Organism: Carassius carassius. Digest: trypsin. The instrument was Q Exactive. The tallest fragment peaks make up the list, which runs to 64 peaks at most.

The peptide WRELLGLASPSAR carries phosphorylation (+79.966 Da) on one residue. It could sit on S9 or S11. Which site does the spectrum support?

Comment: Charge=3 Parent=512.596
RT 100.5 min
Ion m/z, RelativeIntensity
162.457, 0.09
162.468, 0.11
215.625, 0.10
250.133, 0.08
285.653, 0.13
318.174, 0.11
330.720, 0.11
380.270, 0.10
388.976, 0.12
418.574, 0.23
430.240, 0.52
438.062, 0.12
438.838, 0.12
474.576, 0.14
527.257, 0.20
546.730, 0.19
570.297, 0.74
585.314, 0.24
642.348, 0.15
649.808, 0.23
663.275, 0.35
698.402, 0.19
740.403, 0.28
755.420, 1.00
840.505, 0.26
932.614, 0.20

S9 accounts for y4^2 at 215.625 and y4 at 430.240, which S11 cannot do. It sits on S9: WRELLGLAS[+79.9663]PSAR.

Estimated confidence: 0.99
Fragment assignments: 215.625 is y4^2 | 250.133 is y5-H3PO4^2 | 285.653 is y6-H3PO4^2 | 430.240 is y4 | 570.297 is y6-H3PO4 | 585.314 is b4 | 698.402 is b5 | 740.403 is y8-H3PO4 | 755.420 is b6